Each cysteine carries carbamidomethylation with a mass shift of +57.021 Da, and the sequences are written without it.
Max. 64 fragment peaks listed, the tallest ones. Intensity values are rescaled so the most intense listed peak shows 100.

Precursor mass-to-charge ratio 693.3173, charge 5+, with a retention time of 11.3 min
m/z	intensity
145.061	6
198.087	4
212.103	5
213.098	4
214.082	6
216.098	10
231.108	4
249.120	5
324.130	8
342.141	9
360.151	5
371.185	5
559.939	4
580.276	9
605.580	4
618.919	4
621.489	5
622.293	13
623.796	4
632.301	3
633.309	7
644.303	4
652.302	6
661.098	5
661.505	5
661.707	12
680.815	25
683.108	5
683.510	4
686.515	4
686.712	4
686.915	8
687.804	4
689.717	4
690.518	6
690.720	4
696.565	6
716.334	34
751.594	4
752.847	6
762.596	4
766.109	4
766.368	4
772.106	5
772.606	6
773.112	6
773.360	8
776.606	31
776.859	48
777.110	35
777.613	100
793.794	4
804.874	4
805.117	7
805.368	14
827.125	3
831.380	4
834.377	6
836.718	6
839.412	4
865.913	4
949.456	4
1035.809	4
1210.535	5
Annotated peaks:
mz,ion
371.19,y7++
580.28,y11++
623.80,y12++
652.30,y13++
680.82,y14++
716.33,y15++
865.91,y17++
145.06,b2+
360.15,b4+
214.08,b3-H2O+
342.14,b4-H2O+
689.72,precursor-H2O^5
Potential peptides:
1) GSSQPNLSTSHSEQEYGK(+114.04)AGGSPASYHGSTSPR | very likely, 90%
Mods: a diglycine remnant of ubiquitin on K18; Mass error: +0.9 ppm; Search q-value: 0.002; Order not shown by the fragments: G1-S2, S3-Q4, P5-Y16, G17-K18, P23-Y26, H27-R33

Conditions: Sample organism: Homo sapiens. Recorded for this sample: treatment: vehicle (DMSO). Digestion of the proteins employed trypsin. Mass spectrometer Orbitrap Fusion Lumos, fragmentation HCD.